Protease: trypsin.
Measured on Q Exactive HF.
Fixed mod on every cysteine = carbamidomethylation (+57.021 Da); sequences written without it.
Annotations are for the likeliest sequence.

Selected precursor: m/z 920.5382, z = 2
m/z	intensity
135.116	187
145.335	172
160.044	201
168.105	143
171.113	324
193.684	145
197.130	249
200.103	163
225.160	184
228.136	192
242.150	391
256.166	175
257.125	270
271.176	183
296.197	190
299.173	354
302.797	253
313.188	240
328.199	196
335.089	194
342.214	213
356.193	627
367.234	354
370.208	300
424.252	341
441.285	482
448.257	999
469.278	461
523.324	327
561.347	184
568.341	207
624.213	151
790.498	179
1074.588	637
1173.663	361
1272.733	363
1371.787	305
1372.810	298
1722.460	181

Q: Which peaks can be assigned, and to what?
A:
  448.257 y4
  561.347 y5 +I
  1074.588 y11
  1173.663 y12 +V
  1272.733 y13 +V
  1371.787 y14 +V
  171.113 b2 +LG
  242.150 b3 +A
  313.188 b4 +A
  370.208 b5 +G
  469.278 b6 +V
  568.341 b7 +V
  342.214 a5
  441.285 a6
  200.103 int(QA)
  228.136 int(AGV)
  256.166 int(GVV)
  257.125 int(GAAG)
  299.173 int(GIQ)

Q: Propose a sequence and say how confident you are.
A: LGAAGVVVVGSGIQAIFGPK
Probability: 0.99
Close rivals: none in contention

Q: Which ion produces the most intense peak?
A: Peak at m/z 448.257, assigned y4: the last 4 residues (FGPK), charge 1+.

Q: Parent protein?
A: PTS system glucose-specific EIICB component (ptsG, B4F2E0, Proteus mirabilis), residues 443 to 462.

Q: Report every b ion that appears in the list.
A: b2, b3, b4, b5, b6 and b7.

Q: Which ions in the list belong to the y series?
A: y4, y5, y11, y12, y13 and y14.